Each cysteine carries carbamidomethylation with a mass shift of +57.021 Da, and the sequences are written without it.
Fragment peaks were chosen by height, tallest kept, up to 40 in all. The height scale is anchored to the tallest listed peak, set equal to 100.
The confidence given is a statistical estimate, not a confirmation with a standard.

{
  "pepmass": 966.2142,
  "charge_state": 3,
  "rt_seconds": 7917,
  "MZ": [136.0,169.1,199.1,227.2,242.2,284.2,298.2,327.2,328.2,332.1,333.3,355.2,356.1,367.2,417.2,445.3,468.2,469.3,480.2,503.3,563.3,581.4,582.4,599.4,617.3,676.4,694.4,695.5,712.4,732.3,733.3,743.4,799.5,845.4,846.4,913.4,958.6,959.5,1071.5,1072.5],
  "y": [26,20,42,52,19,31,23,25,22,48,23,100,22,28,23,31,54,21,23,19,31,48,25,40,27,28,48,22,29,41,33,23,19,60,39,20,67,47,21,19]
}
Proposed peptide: ILGLTTIPAYIPEQITTLILDNNELK
Conf.: 0.90
Precursor mass error: -0.0 ppm
Intensity explained: 52%
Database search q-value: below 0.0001
Measured neutral mass: 2895.621 Da
Stretches of unproven order: L4-T6, P8-T17, N23-K26
What each peak is:
136.0: imm. Y
199.1: a2
227.2: b2
242.2: y2-18
284.2: b3
480.2: b5-18 or y8^2
503.3: y4
581.4: b6-18
599.4: b6
617.3: y5
694.4: b7-18 or y12^2
712.4: b7
732.3: y6
845.4: y7
846.4: y7+i
913.4: b17^2
958.6: y8
959.5: y8+i
1071.5: y9

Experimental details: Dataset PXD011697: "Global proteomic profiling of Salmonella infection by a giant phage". The study asks whether mass spectrometry can characterise the proteome of the giant Salmonella phage SPN3US during liquid infection of Salmonella Typhimurium. Cultures were infected with phage or mock-infected with buffer and sampled at several time points after infection. Whole-cell proteins were separated by SDS-PAGE and each lane was cut into slices for LC-MS/MS. Sample details: organism: Salmonella enterica serovar Typhimurium; material: cells; medium: M9CA medium with glucose. Cleaved with trypsin. The mass spectrometer was Orbitrap Fusion Lumos. Expect fragment mass errors of up to 0.5 m/z.